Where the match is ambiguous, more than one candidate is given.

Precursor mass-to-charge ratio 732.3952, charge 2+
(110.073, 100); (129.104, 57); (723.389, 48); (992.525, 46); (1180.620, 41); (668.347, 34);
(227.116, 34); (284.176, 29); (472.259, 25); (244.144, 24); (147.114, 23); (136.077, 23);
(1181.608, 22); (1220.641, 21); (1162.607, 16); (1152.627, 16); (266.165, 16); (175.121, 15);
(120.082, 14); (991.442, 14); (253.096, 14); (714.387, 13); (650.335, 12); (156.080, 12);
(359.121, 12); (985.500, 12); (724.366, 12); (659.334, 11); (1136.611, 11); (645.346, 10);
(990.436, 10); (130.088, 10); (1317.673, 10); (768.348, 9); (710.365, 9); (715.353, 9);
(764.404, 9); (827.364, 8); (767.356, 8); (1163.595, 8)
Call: SRPYLFLDSTHK (prob. 0.80)
Peak identities: 110.073: imm(H); 120.082: imm(F); 129.104: y1-H2O; 130.088: y1-NH3; 136.077: imm(Y); 147.114: y1; 227.116: b2-NH3; 244.144: b2; 266.165: y2-H2O; 284.176: y2; 472.259: y4; 650.335: b11-H2O^2; 659.334: b11^2; 723.389: p-H2O^2; 764.404: b6; 992.525: b8; 1162.607: b10-H2O; 1163.595: b10-NH3; 1180.620: b10; 1220.641: y10; 1317.673: b11

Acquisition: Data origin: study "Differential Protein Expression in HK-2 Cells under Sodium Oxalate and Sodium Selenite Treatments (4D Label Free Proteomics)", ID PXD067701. The biological material was derived from Homo sapiens. Conditions of this sample: strain: HK-2; material: cells. Digest: trypsin. Instrument: Q Exactive, HCD.